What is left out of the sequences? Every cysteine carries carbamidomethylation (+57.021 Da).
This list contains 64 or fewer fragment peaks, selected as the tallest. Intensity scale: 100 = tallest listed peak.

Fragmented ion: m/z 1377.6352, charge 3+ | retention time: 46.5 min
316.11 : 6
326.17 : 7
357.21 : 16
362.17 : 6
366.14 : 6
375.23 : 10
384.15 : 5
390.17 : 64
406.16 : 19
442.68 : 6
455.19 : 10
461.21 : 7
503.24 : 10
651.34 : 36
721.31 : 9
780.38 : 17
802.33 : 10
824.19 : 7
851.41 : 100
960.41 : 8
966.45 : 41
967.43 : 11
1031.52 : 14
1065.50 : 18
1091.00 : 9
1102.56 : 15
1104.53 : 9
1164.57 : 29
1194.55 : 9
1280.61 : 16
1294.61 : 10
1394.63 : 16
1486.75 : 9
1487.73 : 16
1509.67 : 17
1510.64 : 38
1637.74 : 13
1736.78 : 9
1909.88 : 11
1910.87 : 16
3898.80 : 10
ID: LM(+15.99)EIAQQQHAQQQAGSADAQASNAKDDDVVDAEFEEVK
P(correct): 50%
Other possibilities: LM(+15.99)EIAQQQHAQQQTAGADASANNAKDDDVVDAEFEEVK, 20%; LM(+15.99)EIAQQQHAQQQAGSAEASANNAKDDDVVDAEFEEVK, 15%
Neutral mass: 4129.884 Da
Peak annotations (top candidate): y3 (375.23), y5 (651.34), y5^2 (326.17), y6 (780.38), y7 (851.41), y8 (966.45), y9 (1065.50), y10 (1164.57), y12 (1394.63), y13 (1509.67), y14 (1637.74), y17 (1909.88), b3 (390.17), b4 (503.24), b11 (1294.61), y3-H2O (357.21), b13-CH4SO (1486.75), b18-H2O^2 (967.43), a3 (362.17), internal-EFE (406.16), internal-M(+15.99)EIA (461.21)

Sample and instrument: Protein digestion was performed with trypsin.